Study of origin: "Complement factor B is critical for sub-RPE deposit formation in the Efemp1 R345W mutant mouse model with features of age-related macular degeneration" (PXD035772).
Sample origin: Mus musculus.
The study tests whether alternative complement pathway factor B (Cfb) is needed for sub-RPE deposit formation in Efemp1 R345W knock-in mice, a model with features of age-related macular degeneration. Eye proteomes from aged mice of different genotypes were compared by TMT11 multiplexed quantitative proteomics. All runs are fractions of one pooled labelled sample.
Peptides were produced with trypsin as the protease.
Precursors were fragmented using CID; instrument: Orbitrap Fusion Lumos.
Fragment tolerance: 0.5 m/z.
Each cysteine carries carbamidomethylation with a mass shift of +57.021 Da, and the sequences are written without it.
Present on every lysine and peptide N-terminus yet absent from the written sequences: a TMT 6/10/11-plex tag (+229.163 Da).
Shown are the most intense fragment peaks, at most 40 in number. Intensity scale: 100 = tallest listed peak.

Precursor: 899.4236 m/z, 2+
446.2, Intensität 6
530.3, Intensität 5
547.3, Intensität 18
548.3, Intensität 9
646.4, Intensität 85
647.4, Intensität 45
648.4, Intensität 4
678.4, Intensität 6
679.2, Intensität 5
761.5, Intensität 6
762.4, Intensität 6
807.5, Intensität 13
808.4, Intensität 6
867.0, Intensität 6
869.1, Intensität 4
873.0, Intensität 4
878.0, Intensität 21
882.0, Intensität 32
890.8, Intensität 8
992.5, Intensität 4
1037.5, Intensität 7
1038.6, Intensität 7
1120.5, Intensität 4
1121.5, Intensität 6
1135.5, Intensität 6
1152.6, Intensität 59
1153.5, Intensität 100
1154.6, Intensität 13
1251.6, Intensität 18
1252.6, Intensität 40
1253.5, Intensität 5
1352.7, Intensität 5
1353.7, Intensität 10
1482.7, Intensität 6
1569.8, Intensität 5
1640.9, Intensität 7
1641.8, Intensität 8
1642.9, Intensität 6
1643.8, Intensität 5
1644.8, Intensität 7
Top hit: SETMETEDVPTSSR
Posterior probability: 0.99
Not ruled out: none close
Modifications: only the fixed ones
Calculated mass: 1796.8301 Da
Backbone bonds with an ion: 5 of 13
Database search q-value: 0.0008
Source protein: Transferrin receptor protein 1 (Tfrc, Q62351)
Protein's organism: Mus musculus
Ion assignments:
b2	446.2
y5 or b3	547.3
y6	646.4
y6 13C	647.4
b4	678.4
y7	761.5
b5	807.5
b5 13C	808.4
b7	1037.5
y10	1120.5
b8	1152.6
y11 or b9	1251.6
y12	1352.7